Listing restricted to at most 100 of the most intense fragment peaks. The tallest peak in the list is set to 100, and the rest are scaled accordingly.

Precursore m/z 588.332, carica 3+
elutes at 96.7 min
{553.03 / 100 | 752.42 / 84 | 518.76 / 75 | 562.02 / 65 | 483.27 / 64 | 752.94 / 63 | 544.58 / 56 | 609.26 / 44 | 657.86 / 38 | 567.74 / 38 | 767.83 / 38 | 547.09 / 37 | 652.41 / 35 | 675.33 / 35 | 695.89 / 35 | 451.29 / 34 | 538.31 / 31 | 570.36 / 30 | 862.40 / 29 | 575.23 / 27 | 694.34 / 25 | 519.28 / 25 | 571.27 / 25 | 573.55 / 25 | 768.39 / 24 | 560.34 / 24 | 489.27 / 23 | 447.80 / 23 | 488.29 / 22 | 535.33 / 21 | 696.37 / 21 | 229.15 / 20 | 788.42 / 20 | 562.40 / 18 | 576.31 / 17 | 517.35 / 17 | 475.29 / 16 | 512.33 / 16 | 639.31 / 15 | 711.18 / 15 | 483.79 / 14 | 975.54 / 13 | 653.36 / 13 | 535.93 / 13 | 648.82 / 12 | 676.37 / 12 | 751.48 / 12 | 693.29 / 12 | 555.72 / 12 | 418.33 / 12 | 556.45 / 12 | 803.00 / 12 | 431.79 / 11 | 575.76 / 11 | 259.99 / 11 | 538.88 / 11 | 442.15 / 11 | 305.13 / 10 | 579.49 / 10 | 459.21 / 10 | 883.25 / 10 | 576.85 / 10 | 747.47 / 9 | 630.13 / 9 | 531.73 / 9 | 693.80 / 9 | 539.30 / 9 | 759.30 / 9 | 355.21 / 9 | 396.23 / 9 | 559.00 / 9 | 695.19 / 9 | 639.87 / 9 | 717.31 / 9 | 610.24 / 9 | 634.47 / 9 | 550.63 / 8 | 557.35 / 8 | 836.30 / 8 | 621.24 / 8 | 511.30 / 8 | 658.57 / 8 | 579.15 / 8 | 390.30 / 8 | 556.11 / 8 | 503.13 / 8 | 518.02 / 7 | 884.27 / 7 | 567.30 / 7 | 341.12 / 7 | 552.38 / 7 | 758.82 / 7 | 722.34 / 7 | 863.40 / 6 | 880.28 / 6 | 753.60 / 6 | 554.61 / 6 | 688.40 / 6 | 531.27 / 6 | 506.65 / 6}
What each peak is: y3 +FHR at 459.21; y5 +SE at 675.33; y6 +L at 788.42; y7^2 +L at 451.29; y9^2 +PA at 535.33; y10^2 +F at 609.26; b1 +[TMTpro]-L at 418.33; b2 +E at 547.09; b3 +F at 694.34; b5 +PA at 862.40; b6 +L at 975.54; b6^2 at 488.29; b7^2 +L at 544.58; a1 at 390.30; a2 at 519.28; b3+i at 695.19; b5+i at 863.40
Leading candidate: [TMTpro]-LEFPALLSEFHR - near certain
Calculated monoisotopic mass: 1761.9738 Da
Matched intensity: 21%
Backbone bonds with an ion: 7 of 11
Precursor neutral mass: 1761.974 Da
Residues whose order the peaks leave open: P4-A5, S8-E9, F10-R12

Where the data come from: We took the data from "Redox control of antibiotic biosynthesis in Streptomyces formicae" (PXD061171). In terms of species, the sample is from Streptomyces formicae. The sample: material: whole-cell biomass; medium: SFM agar; time: 5 days growth. Protease: trypsin. The spectra come from Orbitrap Eclipse, and fragmentation was by CID. Expect fragment mass errors of up to 0.5 m/z.